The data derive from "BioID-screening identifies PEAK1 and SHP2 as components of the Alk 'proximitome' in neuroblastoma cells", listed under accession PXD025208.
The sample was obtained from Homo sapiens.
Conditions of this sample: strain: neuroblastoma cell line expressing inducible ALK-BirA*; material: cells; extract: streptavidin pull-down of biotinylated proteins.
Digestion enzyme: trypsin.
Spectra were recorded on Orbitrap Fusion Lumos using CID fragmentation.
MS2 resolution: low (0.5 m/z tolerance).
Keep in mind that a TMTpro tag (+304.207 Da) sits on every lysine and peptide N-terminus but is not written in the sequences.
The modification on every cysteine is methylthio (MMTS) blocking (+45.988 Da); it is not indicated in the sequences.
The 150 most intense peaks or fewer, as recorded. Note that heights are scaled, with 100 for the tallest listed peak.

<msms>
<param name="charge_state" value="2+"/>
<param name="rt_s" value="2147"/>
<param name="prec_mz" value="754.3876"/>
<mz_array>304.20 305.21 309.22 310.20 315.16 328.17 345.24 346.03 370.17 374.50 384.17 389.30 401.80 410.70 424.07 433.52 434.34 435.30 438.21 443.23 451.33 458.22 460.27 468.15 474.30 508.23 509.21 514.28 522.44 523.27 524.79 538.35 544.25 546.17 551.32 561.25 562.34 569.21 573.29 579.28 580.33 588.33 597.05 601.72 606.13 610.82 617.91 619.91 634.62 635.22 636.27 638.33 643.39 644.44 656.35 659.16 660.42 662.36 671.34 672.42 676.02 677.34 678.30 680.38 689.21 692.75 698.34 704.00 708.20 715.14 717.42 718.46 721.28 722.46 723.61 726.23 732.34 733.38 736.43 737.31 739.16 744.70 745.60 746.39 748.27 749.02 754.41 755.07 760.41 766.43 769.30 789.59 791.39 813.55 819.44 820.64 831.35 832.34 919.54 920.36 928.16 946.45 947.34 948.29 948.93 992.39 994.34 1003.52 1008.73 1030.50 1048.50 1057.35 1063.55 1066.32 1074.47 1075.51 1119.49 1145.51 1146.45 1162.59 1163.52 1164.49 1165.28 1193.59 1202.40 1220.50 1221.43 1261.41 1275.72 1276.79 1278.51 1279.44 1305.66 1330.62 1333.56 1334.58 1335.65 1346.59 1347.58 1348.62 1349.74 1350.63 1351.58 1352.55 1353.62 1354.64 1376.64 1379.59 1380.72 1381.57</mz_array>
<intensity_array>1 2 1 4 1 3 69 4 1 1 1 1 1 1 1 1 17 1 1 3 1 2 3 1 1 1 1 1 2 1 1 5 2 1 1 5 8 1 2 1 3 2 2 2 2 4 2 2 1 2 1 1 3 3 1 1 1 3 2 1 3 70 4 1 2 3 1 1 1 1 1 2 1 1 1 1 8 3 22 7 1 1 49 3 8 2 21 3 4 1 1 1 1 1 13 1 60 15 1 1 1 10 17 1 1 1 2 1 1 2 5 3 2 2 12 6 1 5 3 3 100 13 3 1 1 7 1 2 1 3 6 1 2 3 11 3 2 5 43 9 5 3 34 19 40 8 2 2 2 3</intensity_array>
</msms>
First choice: EQDAAQTDGLR
How sure: 99%
Modified residues: only the fixed ones | Chemical formula: C55[13C]7H103N17[15N]2O24 | Precursor mass error: +0.5 ppm | From protein: Synaptopodin-2 (SYNPO2, Q9UMS6) | Precursor neutral mass: 1506.761 Da | Residues whose order the peaks leave open: none
What each peak is:
328.17,y3-NH3
345.24,y3
434.34,b1
435.30,b1 13C
443.23,y4-NH3
460.27,y4
561.25,y5
562.34,b2
677.34,b3
678.30,b3 13C
689.21,y6
745.60,parent-H2O²⁺
748.27,b4
760.41,y7
819.44,b5
831.35,y8
832.34,y8 13C
946.45,y9
947.34,b6
948.29,b6 13C
1048.50,b7
1074.47,y10
1075.51,y10 13C
1145.51,b8-H2O
1163.52,b8
1164.49,b8 13C
1220.50,b9
1221.43,b9 13C
1305.66,a10
1333.56,b10
1334.58,b10 13C